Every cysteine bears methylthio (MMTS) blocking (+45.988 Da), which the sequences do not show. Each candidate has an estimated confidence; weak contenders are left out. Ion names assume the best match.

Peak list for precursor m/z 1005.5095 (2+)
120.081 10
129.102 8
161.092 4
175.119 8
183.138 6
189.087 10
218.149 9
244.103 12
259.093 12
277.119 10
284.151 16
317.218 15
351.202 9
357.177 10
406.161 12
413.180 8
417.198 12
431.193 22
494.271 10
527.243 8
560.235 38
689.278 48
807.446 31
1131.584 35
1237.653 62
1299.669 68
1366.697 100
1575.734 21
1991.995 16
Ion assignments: 161.092 a2; 175.119 y1; 189.087 b2; 357.177 internal IDQ; 417.198 b4; 494.271 y4; 527.243 b5-H2O; 807.446 y7; 1237.653 y11; 1366.697 y12
Sequence: STIDQVESTELGKQYGVR
P(correct): 90%
PTMs: none
Formula: C85H140N24O32
Theoretical neutral mass: 2009.0065 Da
Cleavages seen: 7 of 17
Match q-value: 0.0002
Observed mass: 2009.004 Da
Stretches of unproven order: S1-T2, I3-D4, Q5-V6, S8-L11, G12-Q14, Y15-V17

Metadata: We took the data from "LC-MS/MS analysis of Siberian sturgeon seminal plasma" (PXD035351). Sample source (organism): Acipenser baerii. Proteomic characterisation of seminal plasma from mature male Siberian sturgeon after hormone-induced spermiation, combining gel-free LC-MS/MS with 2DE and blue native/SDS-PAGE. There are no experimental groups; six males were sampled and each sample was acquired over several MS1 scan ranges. Conditions of this sample: material: seminal plasma; treatment: LH-RH injection. Enzymatic digestion was performed using trypsin. Run on Orbitrap Exploris 480.